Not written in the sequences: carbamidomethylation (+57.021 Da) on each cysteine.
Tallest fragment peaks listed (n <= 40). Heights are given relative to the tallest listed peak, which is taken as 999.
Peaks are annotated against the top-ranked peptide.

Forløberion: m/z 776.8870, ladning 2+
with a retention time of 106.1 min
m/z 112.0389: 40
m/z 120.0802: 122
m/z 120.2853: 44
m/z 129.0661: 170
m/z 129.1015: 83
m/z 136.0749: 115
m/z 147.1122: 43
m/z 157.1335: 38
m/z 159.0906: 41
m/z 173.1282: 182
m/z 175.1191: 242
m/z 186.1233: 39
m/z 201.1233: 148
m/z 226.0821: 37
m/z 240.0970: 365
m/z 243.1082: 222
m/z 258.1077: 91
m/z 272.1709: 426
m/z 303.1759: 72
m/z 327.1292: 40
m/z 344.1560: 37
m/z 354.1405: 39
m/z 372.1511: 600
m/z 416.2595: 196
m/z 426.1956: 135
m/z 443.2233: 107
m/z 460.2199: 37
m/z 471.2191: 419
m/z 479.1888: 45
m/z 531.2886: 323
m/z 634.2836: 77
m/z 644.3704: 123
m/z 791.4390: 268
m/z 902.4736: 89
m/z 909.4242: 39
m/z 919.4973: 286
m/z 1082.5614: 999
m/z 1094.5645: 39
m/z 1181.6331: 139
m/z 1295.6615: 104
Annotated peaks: 120.08 F immonium, 136.07 Y immonium, 175.12 y1, 240.10 b2-H2O, 243.11 int. QN, 258.11 b2, 303.18 y2, 344.16 a3, 354.14 b3-H2O, 372.15 b3, 416.26 y3, 443.22 a4, 471.22 b4, 531.29 y4, 634.28 b5, 644.37 y5, 791.44 y6, 902.47 y7-NH3, 919.50 y7, 1082.56 y8, 1181.63 y9, 1295.66 y10
Top candidate: [+42.0106]-SQNVYQFIDLQR
Posterior probability: 90%
Theoretical neutral mass: 1551.7682 Da
Intensity explained: 76%
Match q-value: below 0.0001
Protein: Glutamate synthase [NADPH] small chain (gltD, P09832)
Protein positions: 2-13
Observed mass: 1551.759 Da
Order not shown by the fragments: S1-Q2

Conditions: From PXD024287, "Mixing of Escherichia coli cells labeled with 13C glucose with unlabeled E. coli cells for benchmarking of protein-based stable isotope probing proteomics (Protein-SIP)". Organism of origin: Escherichia coli. Conditions of this sample: strain: K-12; material: cell pellet; medium: M9 minimal medium with glucose. Digestion of the proteins employed trypsin. The peptide ions were fragmented by HCD; the mass spectrometer was Q Exactive Plus.